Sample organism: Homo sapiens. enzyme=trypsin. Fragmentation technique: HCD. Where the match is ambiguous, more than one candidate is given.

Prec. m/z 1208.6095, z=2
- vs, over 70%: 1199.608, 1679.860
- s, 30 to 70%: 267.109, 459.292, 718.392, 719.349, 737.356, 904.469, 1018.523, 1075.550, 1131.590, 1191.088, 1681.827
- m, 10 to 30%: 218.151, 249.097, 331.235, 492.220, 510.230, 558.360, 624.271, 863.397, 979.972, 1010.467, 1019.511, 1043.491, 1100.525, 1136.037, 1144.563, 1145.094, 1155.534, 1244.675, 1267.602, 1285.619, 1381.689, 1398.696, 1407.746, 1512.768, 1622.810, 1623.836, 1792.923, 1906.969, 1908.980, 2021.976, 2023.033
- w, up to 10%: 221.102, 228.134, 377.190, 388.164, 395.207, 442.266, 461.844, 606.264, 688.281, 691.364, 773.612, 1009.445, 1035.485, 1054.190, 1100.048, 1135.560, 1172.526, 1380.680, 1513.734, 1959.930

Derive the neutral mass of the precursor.
2415.204 Da, the result of (m/z minus 1.00728) times 2.

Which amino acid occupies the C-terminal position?
That is lysine (K).

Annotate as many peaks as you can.
y2 +AK 218.151
y3 +I 331.235
y4 +Q 459.292
y5 +V 558.360
y6 +C(+57.02) 718.392
y7 +W 904.469
y8 +N 1018.523
y9 +L 1131.590
y10 +L 1244.675
y11 +Y 1407.746
y13 +SQ 1622.810
y14 +G 1679.860
y15 +I 1792.923
y16 +N 1906.969
y17 +D 2021.976
y18++ +K 1075.550
b2 +EH 267.109
b3 +K 395.207
b4 +D 510.230
b5 +N 624.271
b6 +I 737.356
b10 1172.526
b11 +L 1285.619
b12 +L 1398.696
b13 +N 1512.768
b17++ 1043.491
b18++ +I 1100.048
b19++ +A 1135.560
y4-NH3 442.266
b2-H2O 249.097
b3-H2O 377.190
b4-H2O 492.220
b5-H2O 606.264
b6-H2O 719.349
b8-H2O 863.397
b11-H2O 1267.602
b12-H2O 1380.680
b12-NH3 1381.689
b14-NH3 1681.827
p-H2O++ 1199.608
internal NI 228.134
internal C(+57.02)VQ 388.164

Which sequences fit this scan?
EHKDNIGSQYLLNWC(+57.02)VQIAK
Chance of being right: 0.99

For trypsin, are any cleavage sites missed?
Uncut after K3; total 1.

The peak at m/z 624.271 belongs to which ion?
m/z 624.271, ion b5, the first 5 residues (EHKDN), charge 1+.

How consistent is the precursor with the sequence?
Calculation gives m/z 1208.6075, hence an error of +1.6 ppm.